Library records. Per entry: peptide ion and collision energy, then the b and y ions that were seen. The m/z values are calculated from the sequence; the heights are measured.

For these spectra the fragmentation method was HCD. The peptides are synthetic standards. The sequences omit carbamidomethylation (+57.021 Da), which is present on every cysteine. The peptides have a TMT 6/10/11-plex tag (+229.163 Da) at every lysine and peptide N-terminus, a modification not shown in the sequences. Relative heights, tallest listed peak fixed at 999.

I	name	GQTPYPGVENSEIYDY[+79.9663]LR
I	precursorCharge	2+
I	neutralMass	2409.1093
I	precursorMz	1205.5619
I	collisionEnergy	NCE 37
175.119: 390 <y1+>
287.192: 320 <b1+>
288.203: 80 <y2+>
415.250: 859 <b2+>
516.298: 999 <b3+>
531.233: 709 <y3+>
613.351: 50 <b4+>
646.260: 110 <y4+>
776.414: 679 <b5+>
809.323: 210 <y5+>
817.859: 50 <y13++>
922.407: 210 <y6+>
930.488: 150 <b7+>
1029.557: 120 <b8+>
1051.450: 40 <y7+>
1138.482: 90 <y8+>
1158.599: 70 <b9+>
1252.525: 140 <y9+>
1272.642: 40 <b10+>
1381.567: 50 <y10+>
1480.636: 20 <y11+>
1488.717: 80 <b12+>
1537.657: 100 <y12+>
1601.801: 20 <b13+>
1634.710: 250 <y13+>
1879.891: 30 <b15+>
1894.826: 120 <y15+>
$$$$

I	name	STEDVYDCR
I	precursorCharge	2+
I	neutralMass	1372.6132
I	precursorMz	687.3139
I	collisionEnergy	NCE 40
175.119: 240 <y1+>
317.202: 80 <b1+>
335.150: 999 <y2+>
418.250: 50 <b2+>
450.177: 20 <y3+>
547.292: 60 <b3+>
662.319: 420 <b4+>
712.308: 90 <y5+>
761.388: 90 <b5+>
827.335: 10 <y6+>
1039.478: 40 <b7+>
$$$$

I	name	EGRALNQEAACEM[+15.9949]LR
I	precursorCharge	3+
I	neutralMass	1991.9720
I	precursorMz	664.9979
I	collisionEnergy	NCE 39
175.119: 949 <y1+>
286.671: 230 <b3++>
288.203: 170 <y2+>
322.190: 60 <b4++>
359.213: 150 <b1+>
362.659: 30 <y5++>
378.732: 70 <b5++>
416.234: 30 <b2+>
435.238: 70 <y3+>
435.753: 200 <b6++>
499.783: 240 <b7++>
564.304: 789 <b8++>
572.335: 20 <b3+>
599.823: 609 <b9++>
635.341: 929 <b10++>
715.356: 589 <b11++>
724.312: 50 <y5+>
756.457: 30 <b5+>
779.878: 999 <b12++>
795.349: 60 <y6+>
817.891: 30 <y14++>
866.386: 70 <y7+>
1269.675: 30 <b10+>
$$$$